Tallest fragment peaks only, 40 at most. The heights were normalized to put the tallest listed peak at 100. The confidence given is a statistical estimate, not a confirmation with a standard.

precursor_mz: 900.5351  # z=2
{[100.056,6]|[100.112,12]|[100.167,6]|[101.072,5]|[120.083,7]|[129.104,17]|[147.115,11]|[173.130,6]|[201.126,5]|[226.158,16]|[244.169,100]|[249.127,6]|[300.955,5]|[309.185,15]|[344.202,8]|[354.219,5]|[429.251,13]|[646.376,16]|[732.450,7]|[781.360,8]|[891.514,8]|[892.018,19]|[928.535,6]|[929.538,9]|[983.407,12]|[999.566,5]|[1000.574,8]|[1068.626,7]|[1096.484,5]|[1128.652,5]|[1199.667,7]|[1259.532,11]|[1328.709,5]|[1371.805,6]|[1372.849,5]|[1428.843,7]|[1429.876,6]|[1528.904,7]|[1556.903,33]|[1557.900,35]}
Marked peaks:
mz,ion
101.072,immonium Q
120.083,immonium F
129.104,y1-H2O
147.115,y1
173.130,internal SI-CO
201.126,internal SI
226.158,y2-H2O
244.169,y2
249.127,b2
344.202,b3-H2O
354.219,y3-H2O
429.251,y4
732.450,b6
892.018,p-NH3^2+
1068.626,y10
1428.843,b13
1528.904,a14
1556.903,b14
1557.900,b14 isotope
Possible peptides:
* FTIITRPQITSIGQPK - 90%
Molecular formula: C82H138N22O23
Theoretical neutral mass: 1799.0305 Da
Precursor mass error: +14.0 ppm
Explained intensity: 65%
Taxon: Leuconostoc gasicomitatum
Neutral mass: 1799.056 Da
Residues the ladder does not order: F1-T2, I3-R6, P7-I12

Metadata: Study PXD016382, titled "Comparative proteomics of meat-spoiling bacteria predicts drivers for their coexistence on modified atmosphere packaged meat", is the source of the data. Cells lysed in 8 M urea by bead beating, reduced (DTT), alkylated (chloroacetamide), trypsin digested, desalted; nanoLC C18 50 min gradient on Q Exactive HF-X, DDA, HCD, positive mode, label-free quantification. Sample details: material: bacterial cells; medium: meat simulation medium; time: exponential growth phase. Digestion of the proteins employed trypsin. Setup: Q Exactive HF-X, HCD.